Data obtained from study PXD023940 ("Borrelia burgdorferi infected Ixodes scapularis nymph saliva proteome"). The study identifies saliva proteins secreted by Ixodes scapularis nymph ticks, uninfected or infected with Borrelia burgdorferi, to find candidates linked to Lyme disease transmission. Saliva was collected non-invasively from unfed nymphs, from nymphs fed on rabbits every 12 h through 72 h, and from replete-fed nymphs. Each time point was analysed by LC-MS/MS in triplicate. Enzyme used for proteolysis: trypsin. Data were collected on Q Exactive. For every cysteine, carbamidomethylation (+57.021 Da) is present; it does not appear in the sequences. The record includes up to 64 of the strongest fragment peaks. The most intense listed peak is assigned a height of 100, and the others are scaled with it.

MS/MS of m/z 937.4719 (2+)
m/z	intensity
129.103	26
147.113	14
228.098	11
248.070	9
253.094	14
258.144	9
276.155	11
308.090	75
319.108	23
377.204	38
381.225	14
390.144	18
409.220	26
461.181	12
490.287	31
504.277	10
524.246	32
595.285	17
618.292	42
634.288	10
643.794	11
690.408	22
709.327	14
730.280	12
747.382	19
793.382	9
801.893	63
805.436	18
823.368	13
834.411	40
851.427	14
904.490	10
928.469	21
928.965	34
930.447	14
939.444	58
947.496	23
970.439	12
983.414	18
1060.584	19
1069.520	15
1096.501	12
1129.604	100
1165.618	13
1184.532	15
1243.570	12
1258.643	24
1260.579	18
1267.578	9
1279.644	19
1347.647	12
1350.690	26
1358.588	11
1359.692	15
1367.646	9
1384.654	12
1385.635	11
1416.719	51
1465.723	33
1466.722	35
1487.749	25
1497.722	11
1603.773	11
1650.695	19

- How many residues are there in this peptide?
  It contains 17 residues.

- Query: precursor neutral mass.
  1872.929 Da, which is the difference m/z − 1.00728 multiplied by 2.

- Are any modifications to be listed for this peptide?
  No.

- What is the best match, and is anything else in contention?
  ATVHDANNFVDTVLTEK, high

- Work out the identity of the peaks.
  y_1-H2O 129.103; y_1 147.113; internal HD 253.094; y_2-H2O 258.144; y_2 276.155; y_3 377.204; a_4 381.225; b_4 409.220; y_4 490.287; b_5 524.246; b_6 595.285; b_12-H2O++ 634.288; y_6 690.408; b_7 709.327; y_14-NH3++ 793.382; y_14++ 801.893; y_7 805.436; b_8 823.368; y_15++ 851.427; y_8 904.490; precursor-H2O++ 928.469; precursor-NH3++ 928.965; b_9 970.439; b_10 1069.520; y_10 1165.618; b_11 1184.532; b_12-H2O 1267.578; y_11 1279.644; y_12 1350.690; b_13 1384.654; y_13 1465.723; y_13 isotope 1466.722; b_14 1497.722

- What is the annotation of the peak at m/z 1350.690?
  Assignment for m/z 1350.690: y_12, i.e. the last 12 residues (ANNFVDTVLTEK), charge 1+.

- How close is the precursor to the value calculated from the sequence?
  The error is +4.0 ppm, given a calculated m/z of 937.4682.

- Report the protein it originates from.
  Putative cytotoxin-like protein (A0A4D5RMU9, Ixodes scapularis), residues 18 to 34.

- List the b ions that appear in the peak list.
  b4, b5, b6, b7, b8, b9, b10, b11, b13 and b14.